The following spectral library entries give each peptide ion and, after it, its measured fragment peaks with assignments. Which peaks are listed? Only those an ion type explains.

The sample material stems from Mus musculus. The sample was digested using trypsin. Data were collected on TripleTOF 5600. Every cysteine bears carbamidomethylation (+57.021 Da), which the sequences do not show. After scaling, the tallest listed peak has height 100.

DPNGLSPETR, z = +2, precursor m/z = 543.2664
185.0954: 11% (a2+)
213.0893: 7% (b2+)
276.1715: 34% (y2+)
309.1169: 5% (b3-H2O+)
328.1507: 4% (int. PET)
405.2145: 5% (y3+)
469.2439: 10% (int. PNGLS)
477.2462: 5% (y9-NH3++)
480.2114: 4% (b5-NH3+)
502.2675: 28% (y4+)
534.2605: 11% (p-H2O++)
534.7637: 11% (p-NH3++)
589.2900: 44% (y5+)
702.3838: 16% (y6+)
759.4047: 41% (y7+)
856.4118: 9% (y8-NH3+)
873.4522: 11% (y8+)
1085.5326: 100% (p+)
P(correct): 99%

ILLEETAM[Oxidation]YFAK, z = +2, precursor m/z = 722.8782
218.1530: 6% (y2+)
365.2117: 23% (y3+)
469.2989: 19% (b4+)
485.2614: 9% (int. LLEE)
528.2869: 22% (y4+)
598.3352: 9% (b5+)
600.7810: 7% (y10-H2O++)
666.3379: 6% (y11++)
675.3126: 19% (y5+)
699.3926: 7% (b6+)
713.8644: 9% (p-H2O++)
746.3639: 35% (y6+)
847.4053: 45% (y7+)
958.4277: 7% (y8-H2O+)
976.4534: 78% (y8+)
1041.4998: 8% (y9-CH4SO+)
1105.4967: 73% (y9+)
1200.5905: 7% (y10-H2O+)
1218.5769: 100% (y10+)
1227.6221: 7% (b10+)
1298.6409: 9% (b11+)
1331.6731: 15% (y11+)
P(correct): 99%

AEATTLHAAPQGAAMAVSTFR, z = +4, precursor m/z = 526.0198
104.0510: 17% (immonium M)
120.0808: 15% (immonium F)
201.0862: 22% (b2+)
272.1257: 9% (b3+)
283.1411: 18% (int. PQG)
305.1736: 16% (y5++)
322.1906: 14% (y2+)
406.2166: 11% (y7++)
423.2394: 31% (y3+)
456.2054: 9% (b5-H2O+)
510.2614: 75% (y4+)
609.3329: 91% (y5+)
645.8326: 39% (b14++)
680.3536: 24% (y14-H2O++)
680.3802: 100% (y6+)
777.3746: 11% (b8-H2O+)
811.4075: 20% (y7+)
866.4225: 62% (b9+)
882.4543: 21% (y8+)
1091.5541: 9% (b11+)
1148.5732: 60% (b12+)
1219.5928: 22% (b13+)
1421.6613: 13% (b15+)
P(correct): 99%

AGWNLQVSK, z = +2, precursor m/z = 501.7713
101.0705: 7% (a2+)
129.0668: 6% (b2+)
129.1028: 9% (y1-H2O+)
130.0869: 6% (y1-NH3+)
147.1135: 11% (y1+)
159.0915: 72% (immonium W)
216.1117: 13% (int. GW-CO)
216.1360: 5% (y2-H2O+)
234.1456: 37% (y2+)
244.1083: 25% (int. GW)
315.1460: 12% (b3+)
333.2151: 31% (y3+)
356.1950: 27% (int. NLQ)
358.1537: 9% (int. GWN)
412.1654: 7% (b4-NH3+)
414.2169: 6% (int. WNL)
429.1870: 8% (b4+)
443.2621: 7% (y4-H2O+)
444.2466: 18% (y4-NH3+)
461.2748: 37% (y4+)
466.2468: 5% (y8++)
525.2387: 9% (b5-NH3+)
542.2717: 14% (b5+)
574.3546: 42% (y5+)
653.3126: 7% (b6-NH3+)
671.3738: 12% (y6-NH3+)
688.4035: 100% (y6+)
752.3649: 8% (b7-NH3+)
857.4519: 18% (y7-NH3+)
874.4819: 21% (y7+)
931.4990: 15% (y8+)
1002.5396: 99% (p+)
P(correct): 99%

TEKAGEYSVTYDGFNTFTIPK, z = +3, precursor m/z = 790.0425
244.1683: 33% (y2+)
357.2458: 3% (y3+)
380.1467: 4% (int. EYS)
458.3051: 4% (y4+)
474.2309: 3% (b9-H2O++)
483.2333: 3% (b9++)
533.7542: 6% (b10++)
605.3608: 5% (y5+)
606.2798: 3% (b11-H2O++)
616.2972: 4% (b6+)
702.3352: 3% (y12++)
706.3996: 5% (y6+)
779.3487: 4% (b7+)
820.4599: 5% (y7+)
848.3741: 3% (b8-H2O+)
866.3940: 3% (b8+)
965.4526: 5% (b9+)
967.5244: 3% (y8+)
997.4304: 4% (b18-H2O++)
1024.5312: 15% (y9+)
1048.4990: 5% (b10-H2O+)
1062.9738: 4% (b19++)
1063.4756: 7% (b19++ isotope)
1066.4923: 6% (b10+)
1139.5852: 11% (y10+)
1302.6332: 5% (y11+)
1403.6584: 8% (y12+)
2106.9858: 10% (b19-H2O+)
2125.0032: 7% (b19+)
2368.1272: 100% (p+)
P(correct): 99%